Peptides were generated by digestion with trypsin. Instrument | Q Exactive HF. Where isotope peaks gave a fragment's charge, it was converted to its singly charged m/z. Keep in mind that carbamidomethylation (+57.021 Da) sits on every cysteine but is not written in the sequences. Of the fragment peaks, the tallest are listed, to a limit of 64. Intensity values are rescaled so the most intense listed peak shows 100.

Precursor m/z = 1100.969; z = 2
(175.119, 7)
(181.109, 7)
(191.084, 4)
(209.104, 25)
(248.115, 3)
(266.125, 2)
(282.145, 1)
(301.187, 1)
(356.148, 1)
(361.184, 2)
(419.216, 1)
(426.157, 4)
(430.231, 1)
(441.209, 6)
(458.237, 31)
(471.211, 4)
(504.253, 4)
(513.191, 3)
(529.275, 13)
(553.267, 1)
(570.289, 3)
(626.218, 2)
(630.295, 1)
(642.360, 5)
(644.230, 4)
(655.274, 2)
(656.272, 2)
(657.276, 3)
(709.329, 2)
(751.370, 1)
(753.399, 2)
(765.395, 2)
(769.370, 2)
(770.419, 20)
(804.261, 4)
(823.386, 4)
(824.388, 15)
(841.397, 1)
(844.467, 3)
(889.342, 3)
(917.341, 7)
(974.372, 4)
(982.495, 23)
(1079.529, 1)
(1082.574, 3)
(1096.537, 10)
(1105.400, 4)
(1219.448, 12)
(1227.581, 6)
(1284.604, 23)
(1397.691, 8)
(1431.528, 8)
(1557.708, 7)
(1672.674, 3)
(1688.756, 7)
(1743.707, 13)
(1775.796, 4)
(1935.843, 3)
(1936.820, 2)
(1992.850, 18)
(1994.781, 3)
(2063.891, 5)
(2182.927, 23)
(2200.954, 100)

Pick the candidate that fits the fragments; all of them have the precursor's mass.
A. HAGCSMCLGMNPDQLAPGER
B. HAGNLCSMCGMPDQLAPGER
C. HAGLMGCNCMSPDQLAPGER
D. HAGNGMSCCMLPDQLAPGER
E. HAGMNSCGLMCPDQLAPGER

A.

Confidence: 99%
Peak identities: 2200.95 precursor, 458.24 y4, 209.10 b2, 1284.60 y12, 982.50 y9, 770.42 y7, 1992.85 y18, 529.28 y5, 1743.71 b16, 1219.45 b11, 1096.54 y10, 1431.53 b13, 1397.69 y13, 181.11 a2, 917.34 b8, 1688.76 y15, 1557.71 y14, 175.12 y1, 441.21 y4-NH3, 1227.58 y11, 2063.89 y19, 642.36 y6, 644.23 b6, 1105.40 b10, 426.16 b4, 804.26 b7, 974.37 b9, 1775.80 y16, 1672.67 b15, 248.12 b3-H2O, 1935.84 y17, 513.19 b5, 626.22 b6-H2O, 266.13 b3, 753.40 y7-NH3, 361.18 y3, 1079.53 y10-NH3